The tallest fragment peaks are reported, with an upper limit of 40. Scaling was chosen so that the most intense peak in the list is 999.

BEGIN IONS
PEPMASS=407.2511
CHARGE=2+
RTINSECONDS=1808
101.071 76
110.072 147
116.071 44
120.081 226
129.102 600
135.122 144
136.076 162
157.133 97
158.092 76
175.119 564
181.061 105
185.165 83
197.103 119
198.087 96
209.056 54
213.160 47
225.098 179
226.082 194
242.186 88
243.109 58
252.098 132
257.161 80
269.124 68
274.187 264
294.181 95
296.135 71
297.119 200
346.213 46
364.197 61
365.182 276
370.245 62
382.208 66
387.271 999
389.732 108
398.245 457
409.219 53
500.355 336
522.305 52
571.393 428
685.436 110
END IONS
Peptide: QNAILVR
Match confidence: possible, 45%
Could also be: QNALIVR, possible, 45%; QNALLVR, unlikely, 10%
Leucine and isoleucine cannot be told apart here.
Neutral mass: 812.488 Da
Fragment ions (top candidate): 175.119 -> y1 +R | 274.187 -> y2 +V | 387.271 -> y3 +L | 500.355 -> y4 +I | 571.393 -> y5 +A | 685.436 -> y6 +N | 243.109 -> b2 +QN | 158.092 -> y1-NH3 | 257.161 -> y2-NH3 | 370.245 -> y3-NH3 | 225.098 -> b2-H2O | 226.082 -> b2-NH3 | 296.135 -> b3-H2O | 297.119 -> b3-NH3 | 409.219 -> b4-H2O | 522.305 -> b5-H2O | 101.071 -> a1 | 398.245 -> p-H2O^2 | 185.165 -> int. LV-CO | 213.160 -> int. LV

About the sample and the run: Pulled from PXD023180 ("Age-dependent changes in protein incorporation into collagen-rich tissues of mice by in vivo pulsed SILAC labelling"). The sample analysed here came from Mus musculus. The peptides result from digestion with trypsin. Spectra were acquired by HCD fragmentation.